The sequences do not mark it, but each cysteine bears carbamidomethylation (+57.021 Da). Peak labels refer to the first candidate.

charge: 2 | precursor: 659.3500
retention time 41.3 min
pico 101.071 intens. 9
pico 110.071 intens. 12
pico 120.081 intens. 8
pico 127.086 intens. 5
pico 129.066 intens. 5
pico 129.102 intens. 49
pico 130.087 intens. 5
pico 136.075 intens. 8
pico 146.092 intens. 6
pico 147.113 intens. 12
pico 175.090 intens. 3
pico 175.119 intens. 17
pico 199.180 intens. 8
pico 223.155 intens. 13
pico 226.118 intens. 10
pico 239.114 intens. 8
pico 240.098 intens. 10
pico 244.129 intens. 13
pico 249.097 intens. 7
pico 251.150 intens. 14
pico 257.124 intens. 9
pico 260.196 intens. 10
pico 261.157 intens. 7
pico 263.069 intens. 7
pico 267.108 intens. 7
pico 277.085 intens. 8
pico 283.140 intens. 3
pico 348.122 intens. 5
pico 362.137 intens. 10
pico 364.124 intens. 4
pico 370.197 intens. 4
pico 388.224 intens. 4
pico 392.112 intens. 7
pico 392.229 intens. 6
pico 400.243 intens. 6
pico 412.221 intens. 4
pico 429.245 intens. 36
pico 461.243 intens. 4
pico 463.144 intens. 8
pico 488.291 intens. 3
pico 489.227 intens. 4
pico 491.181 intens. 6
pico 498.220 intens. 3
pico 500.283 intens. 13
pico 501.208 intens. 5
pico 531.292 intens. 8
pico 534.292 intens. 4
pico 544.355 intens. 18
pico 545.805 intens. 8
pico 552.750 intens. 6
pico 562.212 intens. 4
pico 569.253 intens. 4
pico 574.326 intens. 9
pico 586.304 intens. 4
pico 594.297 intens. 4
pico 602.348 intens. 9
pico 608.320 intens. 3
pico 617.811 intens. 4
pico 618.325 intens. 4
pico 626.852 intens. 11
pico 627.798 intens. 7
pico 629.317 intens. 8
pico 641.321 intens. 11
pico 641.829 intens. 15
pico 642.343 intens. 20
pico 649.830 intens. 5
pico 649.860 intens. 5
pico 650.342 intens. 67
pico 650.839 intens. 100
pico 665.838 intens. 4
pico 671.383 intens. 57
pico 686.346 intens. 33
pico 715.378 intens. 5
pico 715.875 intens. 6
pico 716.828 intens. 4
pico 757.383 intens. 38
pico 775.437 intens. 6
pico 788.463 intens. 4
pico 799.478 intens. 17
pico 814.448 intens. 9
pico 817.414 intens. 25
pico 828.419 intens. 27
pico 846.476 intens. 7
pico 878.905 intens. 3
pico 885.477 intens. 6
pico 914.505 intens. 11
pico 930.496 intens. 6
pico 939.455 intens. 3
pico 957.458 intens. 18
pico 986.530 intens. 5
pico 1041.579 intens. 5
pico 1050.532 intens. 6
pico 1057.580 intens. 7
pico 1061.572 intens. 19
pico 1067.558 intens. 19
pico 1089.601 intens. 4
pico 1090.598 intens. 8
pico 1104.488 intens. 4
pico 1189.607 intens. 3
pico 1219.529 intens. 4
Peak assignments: y1 +R 175.12 | y5 574.33 | y6 +P 671.38 | y7 +K 799.48 | y7++ 400.24 | y8 +D 914.51 | y9 +F 1061.57 | y9++ 531.29 | b2 +QQ 257.12 | b2-H2O 239.11 | b2-NH3 240.10 | b4-H2O 501.21 | a1 101.07 | precursor-H2O++ 650.34 | precursor-NH3++ 650.84 | imm F 120.08
Possible peptides:
1. QQFDKPSVVNR [99%]
Molecular formula: C57H92N18O18
Calculated mass: 1316.6837 Da
Share of listed intensity explained: 32%
Measured neutral mass: 1316.685 Da
Stretches of unproven order: S7-N10
Another precursor seems to contribute: VDM(ox)EAAGEAPANK (2+, m/z 659.80): y1 147.11 | y2 261.16 | b3 362.14 | y4 429.25 | b4 491.18 | y5 500.28 | y7 686.35 | y8 757.38 | y9 828.42 | y10 957.46 | y12 1219.53

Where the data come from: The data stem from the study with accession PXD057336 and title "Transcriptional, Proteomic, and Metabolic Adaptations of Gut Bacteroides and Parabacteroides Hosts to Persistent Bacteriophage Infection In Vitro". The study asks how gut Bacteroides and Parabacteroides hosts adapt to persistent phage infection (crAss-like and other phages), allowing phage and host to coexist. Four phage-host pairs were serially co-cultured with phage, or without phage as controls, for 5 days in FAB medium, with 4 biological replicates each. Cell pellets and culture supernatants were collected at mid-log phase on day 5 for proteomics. The enzyme used for digestion was trypsin. Fragment spectra were generated by HCD and measured on Orbitrap Exploris 480.